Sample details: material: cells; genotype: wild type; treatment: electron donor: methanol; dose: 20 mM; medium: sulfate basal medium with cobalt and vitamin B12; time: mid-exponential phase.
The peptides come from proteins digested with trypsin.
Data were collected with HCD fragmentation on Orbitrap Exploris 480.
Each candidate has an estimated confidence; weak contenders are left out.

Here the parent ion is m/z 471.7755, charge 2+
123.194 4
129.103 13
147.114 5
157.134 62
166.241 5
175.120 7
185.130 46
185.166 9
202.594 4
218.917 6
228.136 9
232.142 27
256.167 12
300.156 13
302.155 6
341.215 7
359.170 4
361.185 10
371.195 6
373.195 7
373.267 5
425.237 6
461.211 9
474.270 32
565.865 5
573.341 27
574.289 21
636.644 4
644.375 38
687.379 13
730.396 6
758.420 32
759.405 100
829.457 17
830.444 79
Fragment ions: 157.134 = a2 | 175.120 = y1 | 185.130 = b2 | 232.142 = y2 | 256.167 = b3 | 461.211 = y4 | 687.379 = y6 | 758.420 = y7 | 829.457 = y8
Match: IAALINDGR
Confidence: near certain
Formula: C40H71N13O13
Monoisotopic mass: 941.5294 Da
Error: +7.4 ppm
Bonds covered: 6 of 8
Protein match: DNA gyrase subunit A (gyrA, A0A4P6HF42)
Location: 270-278
Precursor neutral mass: 941.536 Da
Probable co-eluting peptide: ADLAVAVER/2 at m/z 472.27, with 300.156 = b3 | 371.195 = b4 | 474.270 = y4 | 573.341 = y5 | 644.375 = y6